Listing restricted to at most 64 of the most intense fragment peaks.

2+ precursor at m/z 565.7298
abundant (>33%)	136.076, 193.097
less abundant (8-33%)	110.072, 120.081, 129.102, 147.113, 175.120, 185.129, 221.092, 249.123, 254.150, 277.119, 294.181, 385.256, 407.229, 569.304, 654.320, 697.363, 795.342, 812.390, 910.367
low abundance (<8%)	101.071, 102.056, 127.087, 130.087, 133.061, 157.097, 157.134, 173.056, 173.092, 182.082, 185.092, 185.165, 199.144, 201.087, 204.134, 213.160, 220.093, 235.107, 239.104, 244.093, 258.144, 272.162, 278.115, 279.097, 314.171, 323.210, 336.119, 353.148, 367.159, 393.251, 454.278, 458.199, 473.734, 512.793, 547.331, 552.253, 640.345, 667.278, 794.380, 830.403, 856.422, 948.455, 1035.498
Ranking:
  GYDGADS(+79.97)PIR - 50%
  GYDGADS(+79.97)PLR - 50%
Mass alone cannot separate the I and L versions.
Measured neutral mass: 1129.445 Da
Matched peaks (best match):
- 136.076: imm(Y)
- 173.056: int(DG)
- 175.120: y1
- 193.097: a2
- 221.092: b2
- 244.093: int(DGA)
- 279.097: int(YD)
- 336.119: b3
- 385.256: y3
- 454.278: y4-H3PO4
- 552.253: y4
- 569.304: y5-H3PO4
- 640.345: y6-H3PO4
- 667.278: y5
- 697.363: y7-H3PO4
- 795.342: y7
- 812.390: y8-H3PO4
- 910.367: y8

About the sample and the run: The sample was sourced from Arabidopsis thaliana. Sample conditions: material: anthers; time: flower stage 12-15; genotype: wild type; extract: anti-FLAG immunoprecipitation. Peptides were produced with trypsin as the protease. Instrument: LTQ, HCD.